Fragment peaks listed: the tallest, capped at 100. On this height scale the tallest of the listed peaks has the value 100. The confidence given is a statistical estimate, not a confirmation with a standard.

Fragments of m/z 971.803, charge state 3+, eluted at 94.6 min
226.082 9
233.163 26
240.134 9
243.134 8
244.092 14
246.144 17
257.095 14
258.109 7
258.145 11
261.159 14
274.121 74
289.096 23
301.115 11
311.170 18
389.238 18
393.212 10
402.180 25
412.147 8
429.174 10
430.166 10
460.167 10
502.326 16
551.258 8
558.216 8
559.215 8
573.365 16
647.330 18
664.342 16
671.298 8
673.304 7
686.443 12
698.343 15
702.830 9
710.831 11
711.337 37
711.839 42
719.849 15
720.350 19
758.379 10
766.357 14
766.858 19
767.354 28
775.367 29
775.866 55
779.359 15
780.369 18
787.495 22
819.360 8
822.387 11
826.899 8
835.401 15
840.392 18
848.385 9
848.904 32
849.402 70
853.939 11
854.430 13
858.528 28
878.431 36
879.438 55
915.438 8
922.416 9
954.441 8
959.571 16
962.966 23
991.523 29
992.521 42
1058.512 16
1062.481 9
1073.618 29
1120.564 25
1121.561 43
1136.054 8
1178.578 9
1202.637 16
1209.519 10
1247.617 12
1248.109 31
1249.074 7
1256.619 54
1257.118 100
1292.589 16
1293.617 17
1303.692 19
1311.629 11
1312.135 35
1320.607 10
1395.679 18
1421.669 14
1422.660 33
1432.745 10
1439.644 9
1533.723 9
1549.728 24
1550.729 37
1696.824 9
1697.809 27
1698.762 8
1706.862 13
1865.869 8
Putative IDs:
1. LC(cam)QPEGIHIC(cam)DGTETENTATLALLEK	near certain, 99%
Modified residues: carbamidomethylation on C2 and carbamidomethylation on C10
Formula: C122H201N33O45S2
Monoisotopic mass: 2912.3896 Da
Matched intensity: 30%
Bond coverage: 14 of 25
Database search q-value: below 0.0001
What each peak is: 1257.118: y23^2 13C, 274.121: b2, 1256.619: y23^2, 1312.135: y24-17^2, 1248.109: y23-17^2, 1073.618: y10, 858.528: y8, 402.180: b3, 787.495: y7, 1303.692: y12, 389.238: y3, 780.369: b7-18, 573.365: y5, 1058.512: y19^2, 959.571: y9, 502.326: y4, 1247.617: y23-18^2, 686.443: y6, 258.145: y2-18, 1311.629: y24-18^2, 1432.745: y13, 1865.869: y17

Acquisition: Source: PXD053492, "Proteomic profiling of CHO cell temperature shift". The sample material stems from Cricetulus griseus. Recorded for this sample: strain: CHO-K1 (monoclonal antibody producing); material: cells; medium: SFM-II; treatment: 37 °C (no shift). Protease for the digest: trypsin. How were the spectra acquired? On Orbitrap Eclipse, using HCD.